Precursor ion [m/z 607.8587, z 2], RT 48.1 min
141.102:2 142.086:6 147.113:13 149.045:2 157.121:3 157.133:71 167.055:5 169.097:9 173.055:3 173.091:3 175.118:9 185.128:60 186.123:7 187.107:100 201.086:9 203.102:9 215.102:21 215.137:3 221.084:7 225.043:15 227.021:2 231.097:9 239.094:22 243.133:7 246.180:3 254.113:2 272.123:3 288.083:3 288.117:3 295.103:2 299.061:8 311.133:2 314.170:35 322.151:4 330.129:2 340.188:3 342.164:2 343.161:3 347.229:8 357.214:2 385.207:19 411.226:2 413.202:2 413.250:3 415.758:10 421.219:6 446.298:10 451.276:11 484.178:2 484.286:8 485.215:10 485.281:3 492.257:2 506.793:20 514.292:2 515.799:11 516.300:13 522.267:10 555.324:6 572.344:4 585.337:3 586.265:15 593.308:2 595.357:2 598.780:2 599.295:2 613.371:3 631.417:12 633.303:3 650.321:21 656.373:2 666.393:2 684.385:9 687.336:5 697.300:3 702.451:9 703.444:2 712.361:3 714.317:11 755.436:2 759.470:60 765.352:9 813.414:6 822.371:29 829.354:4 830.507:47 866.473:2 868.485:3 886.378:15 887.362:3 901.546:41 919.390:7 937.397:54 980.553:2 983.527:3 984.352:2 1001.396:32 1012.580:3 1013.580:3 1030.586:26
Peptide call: ALEAAGAK[Carbamidomethyl]VTVK
Confidence in the match: 0.90
Modifications: carbamidomethylation on K8; Elemental formula: C53H95N15O17; Calculated mass: 1213.7030 Da; Cleavages seen: 11 of 11; Protein: Large ribosomal subunit protein bL12 (rplL, Q6MJ06); Neutral mass: 1213.703 Da
Assignments: 147.11 (y1), 157.13 (a2), 173.09 (int(EA-CO)), 185.13 (b2), 201.09 (int(EA)), 215.14 (int(LE-CO)), 243.13 (int(LE)), 246.18 (y2), 254.11 (int(EAA-H2O)), 272.12 (int(EAA)), 314.17 (b3), 347.23 (y3), 357.21 (a4), 385.21 (b4), 413.25 (int(GAK[Carbamidomethyl]V)), 415.76 (y8(2+)), 446.30 (y4), 451.28 (y9(2+)), 506.79 (y10-H2O(2+)), 515.80 (y10(2+)), 516.30 (y10(2+) iso1), 572.34 (y11(2+)), 631.42 (y5), 702.45 (y6), 759.47 (y7), 830.51 (y8), 868.49 (b9), 901.55 (y9), 1012.58 (y10-H2O), 1013.58 (y10-H2O iso1), 1030.59 (y10)

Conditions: Conditions of this sample: organism: Bdellovibrio bacteriovorus; material: cells; extract: whole cell extract; method: Q Exactive, HCD, 120 min gradient. For digestion, trypsin was used. Note that fragmentation was by HCD.